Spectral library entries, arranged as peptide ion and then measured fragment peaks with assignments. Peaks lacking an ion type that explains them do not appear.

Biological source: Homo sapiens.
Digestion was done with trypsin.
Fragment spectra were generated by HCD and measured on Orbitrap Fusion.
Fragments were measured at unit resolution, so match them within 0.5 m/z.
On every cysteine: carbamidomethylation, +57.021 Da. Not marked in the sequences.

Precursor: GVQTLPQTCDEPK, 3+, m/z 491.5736
129.07 67 a2 or y1-H2O
147.10 17 y1
157.05 24 b2
187.10 34 y3++
226.14 11 y2-H2O
244.16 15 y2
470.23 21 y4-H2O
485.58 100 p-H2O+++
487.87 40 y8++
596.35 13 b6
648.36 14 y5
749.25 20 y6
750.35 11 y6 M+1
Certainty: near certain, 99%